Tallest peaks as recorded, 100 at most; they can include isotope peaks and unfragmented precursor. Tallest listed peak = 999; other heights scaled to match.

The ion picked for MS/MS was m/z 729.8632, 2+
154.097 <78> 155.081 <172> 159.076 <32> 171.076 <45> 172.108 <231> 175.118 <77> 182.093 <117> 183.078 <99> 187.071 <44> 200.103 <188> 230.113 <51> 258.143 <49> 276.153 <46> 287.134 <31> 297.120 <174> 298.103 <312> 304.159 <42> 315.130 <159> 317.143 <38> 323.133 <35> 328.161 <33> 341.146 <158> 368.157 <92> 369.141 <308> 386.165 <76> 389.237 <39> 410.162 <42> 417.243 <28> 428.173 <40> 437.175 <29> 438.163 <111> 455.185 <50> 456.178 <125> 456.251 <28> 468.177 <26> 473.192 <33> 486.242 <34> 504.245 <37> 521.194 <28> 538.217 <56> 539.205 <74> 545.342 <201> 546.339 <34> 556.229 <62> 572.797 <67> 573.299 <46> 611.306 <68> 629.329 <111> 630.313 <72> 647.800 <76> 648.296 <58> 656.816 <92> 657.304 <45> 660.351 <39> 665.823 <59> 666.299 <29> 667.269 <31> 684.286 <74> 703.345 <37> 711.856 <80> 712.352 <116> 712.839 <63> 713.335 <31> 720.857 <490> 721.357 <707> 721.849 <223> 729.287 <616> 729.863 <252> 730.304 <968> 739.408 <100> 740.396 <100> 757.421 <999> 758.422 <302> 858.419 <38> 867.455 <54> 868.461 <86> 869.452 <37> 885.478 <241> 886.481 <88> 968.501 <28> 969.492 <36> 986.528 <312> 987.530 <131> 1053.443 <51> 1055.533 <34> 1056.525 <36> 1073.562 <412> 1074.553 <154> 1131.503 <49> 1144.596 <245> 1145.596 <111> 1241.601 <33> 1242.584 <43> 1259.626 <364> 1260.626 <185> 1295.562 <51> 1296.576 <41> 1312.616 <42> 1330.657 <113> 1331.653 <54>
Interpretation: QADASTQPDRLEK
Estimated probability: 99%
Other candidates: none in contention
Modified residues: none
Calculated monoisotopic mass: 1457.7110 Da
Intensity explained: 70%
Backbone bonds with an ion: 11 of 12
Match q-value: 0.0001
Species: Bombyx mori
Observed mass: 1457.712 Da
Stretches of unproven order: P8-D9
Fragment matches: 159.076 = internal AS, 172.108 = a2, 182.093 = b2-H2O, 183.078 = b2-NH3, 187.071 = internal AD, 200.103 = b2, 230.113 = internal TQ, 258.143 = y2-H2O, 276.153 = y2, 287.134 = a3, 297.120 = b3-H2O, 298.103 = b3-NH3, 315.130 = b3, 317.143 = internal STQ, 341.146 = internal QPD, 368.157 = b4-H2O, 369.141 = b4-NH3, 386.165 = b4, 389.237 = y3, 455.185 = b5-H2O, 456.178 = b5-NH3, 473.192 = b5, 545.342 = y4, 556.229 = b6-H2O, 572.797 = y10++, 573.299 = y10++ isotope, 630.313 = y11++, 647.800 = b12-H2O++, 648.296 = b12-H2O++ isotope, 656.816 = b12++, 665.823 = y12++, 684.286 = b7-H2O, 720.857 = parent-H2O++, 721.357 = parent-NH3++, 729.863 = parent++, 739.408 = y6-H2O, 740.396 = y6-NH3, 757.421 = y6, 758.422 = y6 isotope, 867.455 = y7-H2O, 868.461 = y7-NH3, 885.478 = y7, 886.481 = y7 isotope, 968.501 = y8-H2O, 969.492 = y8-NH3, 986.528 = y8, 987.530 = y8 isotope, 1053.443 = b10-NH3, 1055.533 = y9-H2O, 1056.525 = y9-NH3, 1073.562 = y9, 1144.596 = y10, 1145.596 = y10 isotope, 1241.601 = y11-H2O, 1242.584 = y11-NH3, 1259.626 = y11, 1260.626 = y11 isotope, 1295.562 = b12-NH3, 1296.576 = b12-NH3 isotope, 1312.616 = b12, 1330.657 = y12, 1331.653 = y12 isotope

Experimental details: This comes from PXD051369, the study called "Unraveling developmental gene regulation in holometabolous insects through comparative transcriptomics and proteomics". Sample species: Bombyx mori. Sample details: material: whole animal; time: egg, freshly laid (white); stage: egg. Digested with trypsin. The instrument was Orbitrap Exploris 480, and the fragmentation method was HCD.